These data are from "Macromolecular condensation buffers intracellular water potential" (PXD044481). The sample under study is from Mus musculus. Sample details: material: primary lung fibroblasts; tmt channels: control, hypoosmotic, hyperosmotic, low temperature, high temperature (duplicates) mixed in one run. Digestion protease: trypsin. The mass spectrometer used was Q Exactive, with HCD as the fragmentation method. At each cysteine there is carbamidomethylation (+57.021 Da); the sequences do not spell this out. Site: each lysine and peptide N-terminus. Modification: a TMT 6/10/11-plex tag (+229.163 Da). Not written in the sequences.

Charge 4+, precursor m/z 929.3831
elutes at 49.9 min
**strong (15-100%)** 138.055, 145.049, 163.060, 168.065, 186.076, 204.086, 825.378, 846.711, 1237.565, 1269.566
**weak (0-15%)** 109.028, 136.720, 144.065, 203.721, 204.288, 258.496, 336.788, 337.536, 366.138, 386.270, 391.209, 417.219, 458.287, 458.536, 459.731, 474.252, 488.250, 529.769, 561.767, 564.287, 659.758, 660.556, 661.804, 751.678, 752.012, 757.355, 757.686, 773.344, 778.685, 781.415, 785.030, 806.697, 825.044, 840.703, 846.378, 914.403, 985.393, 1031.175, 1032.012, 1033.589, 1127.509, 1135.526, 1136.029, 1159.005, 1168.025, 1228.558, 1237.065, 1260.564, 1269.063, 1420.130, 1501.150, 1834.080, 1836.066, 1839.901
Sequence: RHEEGHM[Oxidation]LN[Glycan:HexNAc2Hex6]CTCFGQGR selected as M+2 (90%)
PTMs: oxidation on M7 and an N-glycan of composition HexNAc2Hex6 on N9
Chemical formula: C143[13C]4H235N34[15N]O70S3
Explained intensity: 49%
Backbone bonds with an ion: 7 of 16
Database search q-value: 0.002
Protein: Fibronectin (Fn1, P11276)
Residues: 534-550
Protein's organism: Mus musculus
Neutral mass: 3713.503 Da (M+2 peak)
Order not shown by the fragments: H2-E4, G5-H6, L8-N9, C10-C12, G14-R17
Annotation: 417.219 is y4; 564.287 is y5; 985.393 is y8; 386.270 is b1; 781.415 is b4; 391.209 is b4^2+; 488.250 is b6^2+; 561.767 is b7^2+; 138.055 is HexNAc fragment oxonium; 144.065 is HexNAc fragment oxonium; 168.065 is HexNAc-2H2O oxonium; 186.076 is HexNAc-H2O oxonium; 204.086 is HexNAc oxonium; 366.138 is HexHexNAc oxonium; 778.685 is Y0^3+; 846.378 is Y1^3+; 1269.063 is Y1^2+; 846.711 is Y1^3+ isotope; 1269.566 is Y1^2+ isotope